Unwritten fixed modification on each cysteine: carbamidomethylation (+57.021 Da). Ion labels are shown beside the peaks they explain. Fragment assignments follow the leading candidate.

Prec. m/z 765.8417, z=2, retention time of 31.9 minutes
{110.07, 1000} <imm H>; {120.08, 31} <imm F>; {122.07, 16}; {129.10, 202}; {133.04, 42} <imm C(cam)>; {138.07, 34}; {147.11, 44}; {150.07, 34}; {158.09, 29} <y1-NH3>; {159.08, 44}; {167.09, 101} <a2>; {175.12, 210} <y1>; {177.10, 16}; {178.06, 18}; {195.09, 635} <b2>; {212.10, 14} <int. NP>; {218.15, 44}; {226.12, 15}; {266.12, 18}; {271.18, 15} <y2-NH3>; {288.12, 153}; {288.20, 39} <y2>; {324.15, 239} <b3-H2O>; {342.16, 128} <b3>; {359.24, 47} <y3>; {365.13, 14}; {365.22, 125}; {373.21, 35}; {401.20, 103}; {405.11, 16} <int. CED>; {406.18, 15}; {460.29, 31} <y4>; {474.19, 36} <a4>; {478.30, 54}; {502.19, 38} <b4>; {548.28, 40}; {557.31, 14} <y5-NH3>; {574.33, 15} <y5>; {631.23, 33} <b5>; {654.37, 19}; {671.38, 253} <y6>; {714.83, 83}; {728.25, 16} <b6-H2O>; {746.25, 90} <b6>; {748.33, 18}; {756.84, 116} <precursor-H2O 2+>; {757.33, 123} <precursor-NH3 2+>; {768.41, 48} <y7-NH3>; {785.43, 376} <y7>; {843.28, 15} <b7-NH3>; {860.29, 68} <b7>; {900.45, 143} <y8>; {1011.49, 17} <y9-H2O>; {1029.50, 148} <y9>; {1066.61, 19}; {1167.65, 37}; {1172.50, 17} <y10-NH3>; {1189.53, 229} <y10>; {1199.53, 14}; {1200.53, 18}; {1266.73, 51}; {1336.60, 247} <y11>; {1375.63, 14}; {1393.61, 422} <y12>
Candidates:
  HGFCEDNPNTALR (confidence 0.99)
Monoisotopic mass: 1529.6681 Da
Mass error: +0.5 ppm

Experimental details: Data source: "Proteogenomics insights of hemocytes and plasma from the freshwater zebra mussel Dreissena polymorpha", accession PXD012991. The sample is from Dreissena polymorpha. Digestion of the proteins employed trypsin. The experiment used Q Exactive as its mass spectrometer.